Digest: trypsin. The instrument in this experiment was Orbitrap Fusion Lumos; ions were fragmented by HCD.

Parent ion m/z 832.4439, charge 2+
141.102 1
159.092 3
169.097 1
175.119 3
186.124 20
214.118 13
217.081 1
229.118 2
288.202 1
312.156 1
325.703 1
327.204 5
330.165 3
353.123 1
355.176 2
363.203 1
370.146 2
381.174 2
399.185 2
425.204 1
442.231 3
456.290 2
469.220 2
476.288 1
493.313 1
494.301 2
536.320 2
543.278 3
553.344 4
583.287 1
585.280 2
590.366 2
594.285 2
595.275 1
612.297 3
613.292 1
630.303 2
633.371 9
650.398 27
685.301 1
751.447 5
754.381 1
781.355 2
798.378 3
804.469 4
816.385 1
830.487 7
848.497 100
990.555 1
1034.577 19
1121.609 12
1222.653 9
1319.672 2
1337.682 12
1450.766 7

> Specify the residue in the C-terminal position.
Arginine, written R.

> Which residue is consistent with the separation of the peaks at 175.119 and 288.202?
The interval measures 113.083 and matches leucine or isoleucine (L/I), residue mass 113.084.

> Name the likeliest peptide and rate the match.
NVLDTSWPTPPPALR
Probability: 99%

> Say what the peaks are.
141.102 -> int. PA-CO | 159.092 -> immonium W | 169.097 -> int. PA | 175.119 -> y(1) | 186.124 -> a(2) | 214.118 -> b(2) | 217.081 -> int. DT | 229.118 -> int. LD | 288.202 -> y(2) | 312.156 -> int. LDT-H2O | 327.204 -> b(3) | 330.165 -> int. LDT | 363.203 -> int. PPPA | 425.204 -> b(4)-NH3 | 442.231 -> b(4) | 456.290 -> y(4) | 476.288 -> int. PPPAL | 536.320 -> y(5)-NH3 | 543.278 -> b(5) | 553.344 -> y(5) | 612.297 -> b(6)-H2O | 630.303 -> b(6) | 633.371 -> y(6)-NH3 | 650.398 -> y(6) | 751.447 -> y(7) | 798.378 -> b(7)-H2O | 816.385 -> b(7) | 830.487 -> y(8)-H2O | 848.497 -> y(8) | 1034.577 -> y(9) | 1121.609 -> y(10) | 1222.653 -> y(11) | 1319.672 -> y(12)-H2O | 1337.682 -> y(12) | 1450.766 -> y(13)

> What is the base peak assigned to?
The signal at m/z 848.497 is annotated y(8): the last 8 residues (PTPPPALR), charge 1+.

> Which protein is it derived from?
Unconventional myosin-Ic (Myo1c, Q9WTI7), residues 827 to 841.

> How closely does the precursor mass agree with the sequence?
+0.2 ppm, based on a calculated m/z of 832.4438.

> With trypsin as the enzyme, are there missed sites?
Missed cleavages: none.